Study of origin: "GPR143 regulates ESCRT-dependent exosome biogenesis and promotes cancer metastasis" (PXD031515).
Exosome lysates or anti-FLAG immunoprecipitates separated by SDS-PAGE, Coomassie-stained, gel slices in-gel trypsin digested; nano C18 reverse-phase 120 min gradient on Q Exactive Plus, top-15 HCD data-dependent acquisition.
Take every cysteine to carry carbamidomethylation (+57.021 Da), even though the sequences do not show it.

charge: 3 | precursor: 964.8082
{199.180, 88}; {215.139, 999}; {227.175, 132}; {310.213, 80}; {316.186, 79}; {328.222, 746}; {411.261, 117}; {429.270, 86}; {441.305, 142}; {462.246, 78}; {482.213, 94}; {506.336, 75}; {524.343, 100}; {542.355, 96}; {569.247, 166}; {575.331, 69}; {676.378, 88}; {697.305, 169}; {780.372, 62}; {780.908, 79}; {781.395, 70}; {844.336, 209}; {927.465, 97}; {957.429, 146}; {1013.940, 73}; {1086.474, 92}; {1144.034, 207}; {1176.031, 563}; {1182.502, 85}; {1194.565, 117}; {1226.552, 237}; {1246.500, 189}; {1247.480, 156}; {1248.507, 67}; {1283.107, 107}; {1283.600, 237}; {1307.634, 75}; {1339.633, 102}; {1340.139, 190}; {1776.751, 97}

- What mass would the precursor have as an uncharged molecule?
  Evaluating 3 × (m/z − 1.00728) gives 2891.403 Da.

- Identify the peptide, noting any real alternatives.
  TLLLTPVGAHLTNESVCEIM(ox)QSCFR (very strong)

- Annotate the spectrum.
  [(482.213, "y3"), (569.247, "y4"), (697.305, "y5"), (844.336, "y6"), (957.429, "y7"), (1086.474, "y8"), (1246.500, "y9"), (1776.751, "y14"), (1013.940, "y16++"), (1176.031, "y20++"), (1226.552, "y21++"), (1283.107, "y22++"), (1339.633, "y23++"), (215.139, "b2"), (328.222, "b3"), (441.305, "b4"), (542.355, "b5"), (1182.502, "y9-CH4SO"), (1144.034, "y20-CH4SO++"), (1194.565, "y21-CH4SO++"), (1307.634, "y23-CH4SO++"), (310.213, "b3-H2O"), (524.343, "b5-H2O"), (199.180, "internal-LL-CO"), (227.175, "internal-LL"), (411.261, "internal-LTPV"), (462.246, "internal-PVGAH"), (575.331, "internal-PVGAHL"), (1283.600, "y22++ iso1"), (1340.139, "y23++ iso1")]

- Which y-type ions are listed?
  y3, y4, y5, y6, y7, y8, y9, y14, y16, y20, y21, y22 and y23.

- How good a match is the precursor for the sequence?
  The error is +1.7 ppm relative to the theoretical m/z of 964.8066.

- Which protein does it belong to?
  Golgi-specific brefeldin A-resistance guanine nucleotide exchange factor 1 (GBF1, Q92538), residues 142 to 166.